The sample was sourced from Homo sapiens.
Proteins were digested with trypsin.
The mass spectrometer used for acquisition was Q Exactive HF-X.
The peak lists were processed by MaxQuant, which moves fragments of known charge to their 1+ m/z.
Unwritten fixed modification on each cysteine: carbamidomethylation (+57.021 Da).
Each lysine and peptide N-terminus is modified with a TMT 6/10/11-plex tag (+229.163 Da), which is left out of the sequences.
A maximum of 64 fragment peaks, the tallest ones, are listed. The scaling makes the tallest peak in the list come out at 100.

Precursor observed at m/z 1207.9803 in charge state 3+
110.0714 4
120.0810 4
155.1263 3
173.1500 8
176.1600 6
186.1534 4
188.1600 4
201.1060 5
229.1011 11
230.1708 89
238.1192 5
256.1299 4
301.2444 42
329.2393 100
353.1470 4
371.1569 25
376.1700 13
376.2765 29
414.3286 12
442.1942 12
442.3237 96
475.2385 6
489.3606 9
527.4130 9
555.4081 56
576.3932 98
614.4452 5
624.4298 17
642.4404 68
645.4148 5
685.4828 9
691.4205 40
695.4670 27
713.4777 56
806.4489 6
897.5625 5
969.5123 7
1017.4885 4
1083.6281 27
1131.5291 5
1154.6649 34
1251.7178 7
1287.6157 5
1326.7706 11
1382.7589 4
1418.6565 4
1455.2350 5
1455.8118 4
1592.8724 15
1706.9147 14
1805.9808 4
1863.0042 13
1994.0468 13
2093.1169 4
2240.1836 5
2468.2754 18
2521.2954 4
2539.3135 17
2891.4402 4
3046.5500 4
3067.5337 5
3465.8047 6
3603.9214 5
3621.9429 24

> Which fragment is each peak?
376.2765 y1; 489.3606 y2; 576.3932 y3; 691.4205 y4; 806.4489 y5; 969.5123 y6; 1326.7706 y7; 1455.8118 y8; 1592.8724 y9; 1706.9147 y10; 1805.9808 y11; 1863.0042 y12; 1994.0468 y13; 2093.1169 y14; 2240.1836 y15; 2468.2754 y17; 2539.3135 y18; 1455.2350 y22 2+; 3067.5337 y24; 329.2393 b1; 442.3237 b2; 555.4081 b3; 642.4404 b4; 713.4777 b5; 897.5625 b7; 1083.6281 b9; 1154.6649 b10; 1251.7178 b11; 1382.7589 b12; 3046.5500 b24; 2521.2954 y18-H2O; 2891.4402 y22-H2O; 624.4298 b4-H2O; 695.4670 b5-H2O; 301.2444 a1; 414.3286 a2; 527.4130 a3; 614.4452 a4; 685.4828 a5; 3621.9429 p; 201.1060 PM-CO internal; 229.1011 PM internal; 238.1192 SAP-H2O internal; 256.1299 SAP internal; 371.1569 PSAD internal; 376.1700 PMF internal; 442.1942 PSADA internal; 475.2385 PMFV internal; 110.0714 imm(H); 120.0810 imm(F); 230.1708 cleaved tag

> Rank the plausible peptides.
VIISAPSADAPMFVMGVNHEKYDN(deam)SLK
Estimated confidence: 99%
Other candidates: none

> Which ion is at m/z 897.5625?
For m/z 897.5625, the assignment is b7: the first 7 residues (VIISAPS), charge 1+.

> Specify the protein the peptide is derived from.
Glyceraldehyde-3-phosphate dehydrogenase (GAPDH, P04406), residues 119 to 145.

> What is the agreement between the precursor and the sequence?
With a calculated m/z of 1207.9803, the error comes to 0.0 ppm.